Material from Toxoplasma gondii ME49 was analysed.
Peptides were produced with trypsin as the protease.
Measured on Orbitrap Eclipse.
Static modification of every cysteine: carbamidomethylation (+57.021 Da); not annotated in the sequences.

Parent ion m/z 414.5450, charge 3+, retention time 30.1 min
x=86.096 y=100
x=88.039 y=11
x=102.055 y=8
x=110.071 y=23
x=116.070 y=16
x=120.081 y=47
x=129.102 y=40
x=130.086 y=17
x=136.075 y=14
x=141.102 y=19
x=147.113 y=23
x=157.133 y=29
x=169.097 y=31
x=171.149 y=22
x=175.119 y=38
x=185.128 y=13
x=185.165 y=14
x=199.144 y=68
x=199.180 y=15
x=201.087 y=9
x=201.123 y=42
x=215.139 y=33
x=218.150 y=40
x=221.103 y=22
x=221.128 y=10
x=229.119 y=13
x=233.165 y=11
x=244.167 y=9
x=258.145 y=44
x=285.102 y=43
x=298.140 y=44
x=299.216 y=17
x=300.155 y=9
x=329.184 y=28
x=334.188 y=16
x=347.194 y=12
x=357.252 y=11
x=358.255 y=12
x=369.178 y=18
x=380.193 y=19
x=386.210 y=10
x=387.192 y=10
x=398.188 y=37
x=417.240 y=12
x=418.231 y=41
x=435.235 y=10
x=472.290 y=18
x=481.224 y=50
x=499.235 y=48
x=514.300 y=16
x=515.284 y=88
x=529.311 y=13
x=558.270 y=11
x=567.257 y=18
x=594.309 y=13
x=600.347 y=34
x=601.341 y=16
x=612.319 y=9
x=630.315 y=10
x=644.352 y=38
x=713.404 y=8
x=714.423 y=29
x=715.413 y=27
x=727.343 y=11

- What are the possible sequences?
  M[Oxidation]HLTLDPAEAK, probability 99%

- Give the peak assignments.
  147.113 -> y1 | 218.150 -> y2 | 347.194 -> y3 | 418.231 -> y4 | 515.284 -> y5 | 258.145 -> y5(2+) | 630.315 -> y6 | 285.102 -> b2 | 398.188 -> b3 | 499.235 -> b4 | 612.319 -> b5 | 727.343 -> b6 | 129.102 -> y1-H2O | 130.086 -> y1-NH3 | 201.123 -> y2-NH3 | 329.184 -> y3-H2O | 221.103 -> b2-CH4SO | 334.188 -> b3-CH4SO | 435.235 -> b4-CH4SO | 481.224 -> b4-H2O | 594.309 -> b5-H2O | 141.102 -> int(PA-CO) | 169.097 -> int(PA) | 201.087 -> int(AE) | 215.139 -> int(LT) | 229.119 -> int(LD) | 298.140 -> int(PAE) | 369.178 -> int(PAEA) | 86.096 -> imm. L/I | 88.039 -> imm. D | 102.055 -> imm. E | 110.071 -> imm. H

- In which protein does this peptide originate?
  Uncharacterized protein (TGME49_312420, S8EY22), residues 1018 to 1028.

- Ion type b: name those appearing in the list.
  b2, b3, b4, b5 and b6.

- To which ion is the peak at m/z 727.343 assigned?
  The ion b6 gives the peak at m/z 727.343; it corresponds to the first 6 residues (MHLTLD), charge 1+.